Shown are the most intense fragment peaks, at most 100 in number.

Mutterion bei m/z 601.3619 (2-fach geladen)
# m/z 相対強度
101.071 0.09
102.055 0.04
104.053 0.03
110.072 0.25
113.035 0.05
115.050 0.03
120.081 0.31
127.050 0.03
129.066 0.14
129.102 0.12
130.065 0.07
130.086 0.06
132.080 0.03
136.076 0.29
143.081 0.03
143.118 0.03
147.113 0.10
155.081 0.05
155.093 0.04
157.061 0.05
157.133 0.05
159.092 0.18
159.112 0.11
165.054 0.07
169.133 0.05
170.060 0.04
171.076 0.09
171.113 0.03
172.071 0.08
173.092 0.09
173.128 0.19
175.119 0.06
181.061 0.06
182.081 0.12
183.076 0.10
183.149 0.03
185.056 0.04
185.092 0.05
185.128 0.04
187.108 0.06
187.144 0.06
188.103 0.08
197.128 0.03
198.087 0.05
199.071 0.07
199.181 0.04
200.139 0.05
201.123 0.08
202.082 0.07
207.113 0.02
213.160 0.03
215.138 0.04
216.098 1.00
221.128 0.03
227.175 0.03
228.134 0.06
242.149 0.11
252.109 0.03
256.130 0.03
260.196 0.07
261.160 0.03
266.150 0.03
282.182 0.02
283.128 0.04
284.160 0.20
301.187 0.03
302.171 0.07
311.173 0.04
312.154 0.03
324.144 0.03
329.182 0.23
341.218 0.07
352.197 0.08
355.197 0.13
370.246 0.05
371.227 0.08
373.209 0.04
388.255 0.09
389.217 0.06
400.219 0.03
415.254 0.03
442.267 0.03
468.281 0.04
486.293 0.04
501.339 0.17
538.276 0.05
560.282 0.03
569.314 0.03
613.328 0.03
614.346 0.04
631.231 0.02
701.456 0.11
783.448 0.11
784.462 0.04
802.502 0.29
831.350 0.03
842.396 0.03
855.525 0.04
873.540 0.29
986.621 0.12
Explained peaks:
  216.10 b2
  802.50 y7
  873.54 y8
  329.18 b3
  284.16 internal TTV-H2O
  501.34 y4
  129.10 y1-H2O
  986.62 y9
  701.46 y6
  147.11 y1
  101.07 imm. Q
  388.26 y3
  371.23 y3-NH3
  188.10 a2
  260.20 y2
  302.17 internal TTV
  341.22 internal VLQ
  199.07 b2-NH3
  130.09 y1-NH3
  370.25 y3-H2O
  198.09 b2-H2O
  373.21 internal ATTV
  855.53 y8-H2O
  311.17 b3-H2O
  312.15 b3-NH3
  415.25 internal TTVL
  442.27 internal TVLQ
  301.19 a3
  400.22 b4
Candidate sequences: {"TNLATTVLQLK": "confident, 99%"}
Modified residues: none
Formula: C53H96N14O17
Mass error: +1.2 ppm
Explained intensity: 44%
Bond coverage: 8 of 10
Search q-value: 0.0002
Observed mass: 1200.709 Da
Stretches of unproven order: T1-N2, T6-V7

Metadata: Sample: Drosophila melanogaster. Peptides were generated by digestion with trypsin. Acquisition details: instrument Q Exactive, fragmentation HCD.